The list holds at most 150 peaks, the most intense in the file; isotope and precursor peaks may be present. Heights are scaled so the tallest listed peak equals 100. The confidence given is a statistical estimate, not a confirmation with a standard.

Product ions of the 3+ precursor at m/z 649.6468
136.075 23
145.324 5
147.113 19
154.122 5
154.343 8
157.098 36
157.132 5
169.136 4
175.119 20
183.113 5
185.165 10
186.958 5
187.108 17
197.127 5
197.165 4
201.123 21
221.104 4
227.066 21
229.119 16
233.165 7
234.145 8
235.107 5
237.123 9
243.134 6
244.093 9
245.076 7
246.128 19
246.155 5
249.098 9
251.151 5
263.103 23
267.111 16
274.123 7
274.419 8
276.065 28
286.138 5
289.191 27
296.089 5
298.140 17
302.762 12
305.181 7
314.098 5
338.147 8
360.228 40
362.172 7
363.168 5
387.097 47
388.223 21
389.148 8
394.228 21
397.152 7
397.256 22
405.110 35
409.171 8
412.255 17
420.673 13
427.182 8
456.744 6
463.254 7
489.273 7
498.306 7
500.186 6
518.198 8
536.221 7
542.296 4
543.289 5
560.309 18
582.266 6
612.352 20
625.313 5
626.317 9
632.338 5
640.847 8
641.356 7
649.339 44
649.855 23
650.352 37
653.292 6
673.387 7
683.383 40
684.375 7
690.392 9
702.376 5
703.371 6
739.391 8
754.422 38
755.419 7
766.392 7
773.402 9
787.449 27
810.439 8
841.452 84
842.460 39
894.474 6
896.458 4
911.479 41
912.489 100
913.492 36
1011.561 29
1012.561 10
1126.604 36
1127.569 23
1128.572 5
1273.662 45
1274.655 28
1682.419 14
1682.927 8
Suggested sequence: GVEDC(cam)IFDVASAANTHLK, probability 0.99
Formula: C83H131N23O29S
Monoisotopic mass: 1945.9204 Da
Precursor error: -0.9 ppm
Share of listed intensity explained: 41%
Backbone bonds with an ion: 12 of 17
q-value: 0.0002
Source protein: NADH dehydrogenase (ubiquinone) complex I, assembly factor 6 homolog (sicily, Q9VYS5)
Measured neutral mass: 1945.919 Da
Residues whose order the peaks leave open: G1-V2, D4-I6, F7-D8, H16-L17
Fragment matches: 912.49 y9, 841.45 y8, 387.10 int EDC(cam)-H2O, 1273.66 y12, 683.38 y6, 842.46 y8 isotope, 754.42 y7, 157.10 b2, 913.49 y9 isotope, 405.11 int EDC(cam), 1011.56 y10, 1274.66 y12 isotope, 397.26 y3, 612.35 y5, 147.11 y1, 1012.56 y10 isotope, 389.15 int DC(cam)I, 362.17 int FDV, 755.42 y7 isotope, 498.31 y4, 536.22 int DC(cam)IF, 894.47 y9-H2O, 456.74 y9^2, 286.14 b3

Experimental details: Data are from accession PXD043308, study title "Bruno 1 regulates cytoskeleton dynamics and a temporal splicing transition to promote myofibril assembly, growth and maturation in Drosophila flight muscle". Organism of origin: Drosophila melanogaster. Proteins were proteolysed with trypsin. The spectra come from Q Exactive HF, and fragmentation was by HCD.